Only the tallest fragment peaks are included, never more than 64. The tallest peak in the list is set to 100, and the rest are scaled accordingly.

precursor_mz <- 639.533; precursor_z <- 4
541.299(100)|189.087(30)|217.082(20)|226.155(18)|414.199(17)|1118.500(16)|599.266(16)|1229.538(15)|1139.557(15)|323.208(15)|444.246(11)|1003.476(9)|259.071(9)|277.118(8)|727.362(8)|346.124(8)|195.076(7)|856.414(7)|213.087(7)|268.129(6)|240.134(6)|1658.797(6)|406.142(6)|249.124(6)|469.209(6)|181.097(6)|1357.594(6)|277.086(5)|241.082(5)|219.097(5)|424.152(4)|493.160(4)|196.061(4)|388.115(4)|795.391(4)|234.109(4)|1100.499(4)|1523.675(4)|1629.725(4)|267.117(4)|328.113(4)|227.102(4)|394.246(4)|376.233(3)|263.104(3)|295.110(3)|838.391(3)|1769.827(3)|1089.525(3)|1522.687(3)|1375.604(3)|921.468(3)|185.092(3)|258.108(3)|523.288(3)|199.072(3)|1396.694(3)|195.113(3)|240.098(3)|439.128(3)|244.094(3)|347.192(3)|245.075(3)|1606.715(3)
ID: SEEM[+15.9949]FEQDFEKPKEEDPPKAE - 0.99
Mods: oxidation on M4; Chemical formula: C110H163N25O43S; Theoretical neutral mass: 2554.1057 Da; Share of listed intensity explained: 65%; Cleavages seen: 10 of 20; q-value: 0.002; Precursor neutral mass: 2554.103 Da; Order not fixed by the main ion series: S1-E2, F5-Q7, D8-F9, E10-K11, P12-D16, A20-E21
Fragment assignments:
541.299(100) = y5|189.087(30) = a2|217.082(20) = b2|226.155(18) = internal-KP|414.199(17) = n/a|1118.500(16) = n/a|599.266(16) = internal-PKEED|1229.538(15) = n/a|1139.557(15) = y10|323.208(15) = internal-PPK|444.246(11) = y4|1003.476(9) = n/a|259.071(9) = n/a|277.118(8) = internal-FE|727.362(8) = n/a|346.124(8) = b3|195.076(7) = n/a|856.414(7) = n/a|213.087(7) = internal-DP|268.129(6) = n/a|240.134(6) = n/a|1658.797(6) = y14|406.142(6) = internal-EM[+15.9949]F-H2O|249.124(6) = internal-FE-CO|469.209(6) = n/a|181.097(6) = n/a|1357.594(6) = n/a|277.086(5) = internal-EM[+15.9949]|241.082(5) = n/a|219.097(5) = y2|424.152(4) = internal-EM[+15.9949]F|493.160(4) = b4|196.061(4) = n/a|388.115(4) = n/a|795.391(4) = n/a|234.109(4) = n/a|1100.499(4) = n/a|1523.675(4) = n/a|1629.725(4) = n/a|267.117(4) = internal-M[+15.9949]F-CO|328.113(4) = b3-H2O|227.102(4) = n/a|394.246(4) = internal-PPKA|376.233(3) = n/a|263.104(3) = internal-DF|295.110(3) = internal-M[+15.9949]F|838.391(3) = n/a|1769.827(3) = y15-NH3|1089.525(3) = n/a|1522.687(3) = n/a|1375.604(3) = n/a|921.468(3) = n/a|185.092(3) = internal-DP-CO|258.108(3) = internal-EQ|523.288(3) = y5-H2O|199.072(3) = b2-H2O|1396.694(3) = y12|195.113(3) = internal-PP|240.098(3) = internal-EQ-H2O|439.128(3) = n/a|244.094(3) = internal-QD|347.192(3) = y3|245.075(3) = internal-ED|1606.715(3) = n/a

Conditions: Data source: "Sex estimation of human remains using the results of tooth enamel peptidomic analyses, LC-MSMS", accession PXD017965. Sample from Homo sapiens. The peptides were measured without protease digestion. The instrument used was Q Exactive.